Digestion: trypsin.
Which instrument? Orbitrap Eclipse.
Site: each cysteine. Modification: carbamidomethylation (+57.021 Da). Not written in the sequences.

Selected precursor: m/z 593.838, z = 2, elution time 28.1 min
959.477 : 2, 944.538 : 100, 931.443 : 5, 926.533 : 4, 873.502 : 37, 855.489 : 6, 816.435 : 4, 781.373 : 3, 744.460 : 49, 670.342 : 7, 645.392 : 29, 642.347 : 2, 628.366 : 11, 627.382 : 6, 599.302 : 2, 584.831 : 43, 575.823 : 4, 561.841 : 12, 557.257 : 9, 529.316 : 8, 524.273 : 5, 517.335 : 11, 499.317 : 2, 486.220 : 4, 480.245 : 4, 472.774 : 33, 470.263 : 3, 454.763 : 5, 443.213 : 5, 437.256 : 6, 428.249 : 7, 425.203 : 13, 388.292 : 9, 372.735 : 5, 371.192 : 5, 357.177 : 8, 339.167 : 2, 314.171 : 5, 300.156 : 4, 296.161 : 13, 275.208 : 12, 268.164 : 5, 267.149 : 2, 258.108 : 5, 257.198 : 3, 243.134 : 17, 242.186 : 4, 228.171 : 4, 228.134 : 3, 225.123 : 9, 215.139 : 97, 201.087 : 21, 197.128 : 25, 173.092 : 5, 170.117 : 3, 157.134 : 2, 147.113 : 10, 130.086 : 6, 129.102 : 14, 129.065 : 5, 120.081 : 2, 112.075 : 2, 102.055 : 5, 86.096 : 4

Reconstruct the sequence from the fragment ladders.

The precursor is at m/z 593.838, its charge is 2+, and its neutral mass is 1185.661 Da.

The y ladder begins at 19.018 (water plus a proton) and is read from the C-terminus:
y1 147.113: +128.095 = K
y2 275.208: +128.095 = K
y3 388.292: +113.084 = L/I
y4 517.335: +129.043 = E
y5 645.392: +128.057 = Q
y6 744.460: +99.068 = V
y7 873.502: +129.042 = E
y8 944.538: +71.036 = A
Going from the last y ion to the whole peptide (MH+): 242.13 = maybe E + L/I, or K + N; order not shown

b series from the N-terminal end, starting value H+ (1.007):
b2 243.134: +242.127 = maybe E + L/I, or K + N; order not shown
b3 314.171: +71.037 = A
b4 443.213: +129.042 = E
b6 670.342: +227.129 = maybe A + R, or L/I + N, or Q + V; order not shown

These steps get as far as <gap 242.127>AEVQELKK, leaving the gaps open. L is written for L/I.

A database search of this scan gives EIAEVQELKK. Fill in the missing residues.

EI accounts for the 242.127 gap (calc. 242.127).
Total: 1185.661 Da calculated, 1185.661 Da from the precursor.

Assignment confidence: 99%
Peak identities:
944.54,y8
215.14,a2
744.46,y6
584.83,parent-H2O²⁺
873.50,y7
472.77,y8²⁺
645.39,y5
201.09,int(AE)
243.13,b2
129.10,y1-H2O
425.20,b4-H2O
296.16,b3-H2O
275.21,y2
517.34,y4
628.37,y5-NH3
147.11,y1
388.29,y3
225.12,b2-H2O
357.18,int(EVQ)
529.32,y9²⁺
428.25,y7-H2O²⁺
670.34,b6
130.09,y1-NH3
627.38,y5-H2O
437.26,y7²⁺
855.49,y7-H2O
372.74,y6²⁺
443.21,b4
314.17,b3
258.11,int(QE)
102.06,a1
524.27,b5-H2O
371.19,int(QEL)
173.09,int(AE-CO)
926.53,y8-H2O
242.19,int(LK)
86.10,immonium L/I
486.22,int(EVQE)
300.16,int(AEV)
470.26,int(VQEL)
228.13,int(VQ)
257.20,y2-H2O
781.37,b7-H2O
642.35,a6
339.17,int(EVQ-H2O)